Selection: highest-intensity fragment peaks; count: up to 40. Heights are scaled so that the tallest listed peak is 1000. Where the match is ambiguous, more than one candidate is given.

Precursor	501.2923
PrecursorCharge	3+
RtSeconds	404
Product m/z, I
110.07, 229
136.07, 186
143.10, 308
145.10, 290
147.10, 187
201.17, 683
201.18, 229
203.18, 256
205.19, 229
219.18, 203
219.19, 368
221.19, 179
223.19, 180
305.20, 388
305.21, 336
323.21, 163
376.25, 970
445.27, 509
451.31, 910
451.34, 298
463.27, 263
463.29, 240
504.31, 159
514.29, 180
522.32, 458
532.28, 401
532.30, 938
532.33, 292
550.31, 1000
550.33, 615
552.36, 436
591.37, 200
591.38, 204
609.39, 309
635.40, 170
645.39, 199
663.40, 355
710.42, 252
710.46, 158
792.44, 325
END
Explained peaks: 451.31 = y1, 552.36 = y2, 609.39 = y3, 305.20 = y3^2+, 710.42 = y4, 376.25 = b1, 550.31 = b3, 663.40 = b4, 792.44 = b5, 591.38 = y3-H2O, 445.27 = b2-H2O, 532.30 = b3-H2O, 645.39 = b4-H2O, 522.32 = a3, 305.21 = intact tag
Top candidate: (itraq8)-ASSIETGTK(itraq8), 99%
Theoretical neutral mass: 1500.8609 Da
Explained intensity: 53%
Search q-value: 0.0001
Observed mass: 1500.855 Da
Order taken from the database: none

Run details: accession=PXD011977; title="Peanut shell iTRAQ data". Taxon: Arachis hypogaea. Experimental condition: run type: fraction series; material: shell; extract: high-pH reversed-phase peptide fraction; itraq channels: mixed treatment conditions. Digested with trypsin. These spectra were measured on TripleTOF 5600.